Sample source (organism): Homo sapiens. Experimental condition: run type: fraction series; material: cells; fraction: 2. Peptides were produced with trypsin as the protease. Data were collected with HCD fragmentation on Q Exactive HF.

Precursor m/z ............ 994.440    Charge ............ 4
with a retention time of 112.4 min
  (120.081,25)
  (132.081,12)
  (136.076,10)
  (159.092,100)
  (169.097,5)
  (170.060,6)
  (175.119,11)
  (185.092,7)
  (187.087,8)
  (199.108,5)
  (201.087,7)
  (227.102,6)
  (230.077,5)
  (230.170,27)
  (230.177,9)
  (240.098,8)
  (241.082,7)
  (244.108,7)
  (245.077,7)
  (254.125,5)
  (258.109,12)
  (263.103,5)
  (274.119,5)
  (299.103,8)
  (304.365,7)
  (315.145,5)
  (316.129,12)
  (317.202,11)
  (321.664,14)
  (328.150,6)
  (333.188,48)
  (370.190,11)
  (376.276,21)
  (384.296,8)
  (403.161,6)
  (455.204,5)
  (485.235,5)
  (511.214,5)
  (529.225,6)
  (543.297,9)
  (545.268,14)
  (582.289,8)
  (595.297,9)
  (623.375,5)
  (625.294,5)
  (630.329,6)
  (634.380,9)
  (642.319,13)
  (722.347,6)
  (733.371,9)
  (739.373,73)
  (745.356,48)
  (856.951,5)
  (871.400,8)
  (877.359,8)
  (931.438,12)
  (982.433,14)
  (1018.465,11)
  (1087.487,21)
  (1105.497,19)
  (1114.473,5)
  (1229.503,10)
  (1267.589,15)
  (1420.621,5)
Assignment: [TMT6plex]-SPESDWSSWEAEGSWEQGWQEPSSQEPPPDGTR
Match probability: 90%
PTMs: a TMT 6/10/11-plex tag on the N-terminus
Elemental formula: C170[13C]4H241N44[15N]O63
Theoretical neutral mass: 3973.7142 Da
Bond coverage: 14 of 32
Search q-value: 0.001
Species: Homo sapiens
Observed mass: 3973.731 Da
Residues whose order the peaks leave open: P2-E3, W9-E10, A11-E21, P22-E26, P29-D30, G31-T32
Annotated peaks: W immonium 159.092; y1+ 175.119; PS internal 185.092; PE-CO internal 199.108; EA internal 201.087; PE internal 227.102; whole tag 230.170; EQ-H2O internal 240.098; GW internal 244.108; EQ internal 258.109; WS internal 274.119; WQ internal 315.145; WE internal 316.129; b1+ 317.202; y6++ 321.664; y3+ 333.188; y7++ 370.190; SWE internal 403.161; PSSQE internal 529.225; b3+ 543.297; y5+ 545.268; y6-NH3+ 625.294; b4+ 630.329; y6+ 642.319; y7-NH3+ 722.347; y7+ 739.373; b5+ 745.356; b6+ 931.438; b7+ 1018.465; b8-H2O+ 1087.487; b8+ 1105.497; y12+ 1267.589; b10+ 1420.621